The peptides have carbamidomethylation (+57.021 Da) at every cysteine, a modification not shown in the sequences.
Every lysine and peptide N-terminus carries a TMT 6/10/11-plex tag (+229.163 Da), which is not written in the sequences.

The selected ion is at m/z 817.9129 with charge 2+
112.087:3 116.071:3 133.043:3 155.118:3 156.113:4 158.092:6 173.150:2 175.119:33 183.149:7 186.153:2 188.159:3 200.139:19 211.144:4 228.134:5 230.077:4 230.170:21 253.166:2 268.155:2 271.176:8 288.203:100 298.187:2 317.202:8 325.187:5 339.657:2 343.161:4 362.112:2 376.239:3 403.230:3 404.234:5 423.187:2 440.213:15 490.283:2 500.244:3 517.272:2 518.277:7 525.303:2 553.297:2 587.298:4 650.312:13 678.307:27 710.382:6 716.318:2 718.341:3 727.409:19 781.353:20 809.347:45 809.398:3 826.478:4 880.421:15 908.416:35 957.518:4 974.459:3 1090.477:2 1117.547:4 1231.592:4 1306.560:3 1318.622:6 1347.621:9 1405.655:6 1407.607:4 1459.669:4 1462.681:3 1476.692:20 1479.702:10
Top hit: SSNCMVPINDIR
Assignment confidence: almost certain, 99%
Alternatives: none
PTMs: only the fixed ones | Matched intensity: 84% | Bonds covered: 10 of 11 | From protein: Protein hu-li tai shao (hts, Q02645) | Location: 94-105 | Measured neutral mass: 1633.811 Da
Explained peaks: 112.087 [immonium R-NH3] | 133.043 [immonium C(cam)] | 158.092 [y1-NH3] | 175.119 [y1] | 183.149 [int. PI-CO] | 200.139 [int. IN-CO] | 211.144 [int. PI] | 228.134 [int. IN] | 230.077 [int. ND] | 230.170 [cleaved tag] | 271.176 [y2-NH3] | 288.203 [y2] | 317.202 [b1] | 325.187 [int. PIN] | 343.161 [int. IND] | 362.112 [int. SNC] | 376.239 [a2] | 403.230 [y3] | 404.234 [b2] | 440.213 [int. PIND] | 490.283 [a3] | 500.244 [y4-NH3] | 517.272 [y4] | 518.277 [b3] | 553.297 [int. PINDI] | 650.312 [a4] | 678.307 [b4] | 710.382 [y6-NH3] | 727.409 [y6] | 781.353 [a5] | 809.347 [b5] | 809.398 [precursor-NH3 2+] | 826.478 [y7] | 880.421 [a6] | 908.416 [b6] | 957.518 [y8] | 1117.547 [y9] | 1231.592 [y10] | 1318.622 [y11] | 1347.621 [b10]

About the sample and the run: The sample analysed here came from Drosophila melanogaster. Digestion: trypsin. Peptides were fragmented with HCD and the spectra were recorded on Orbitrap Fusion.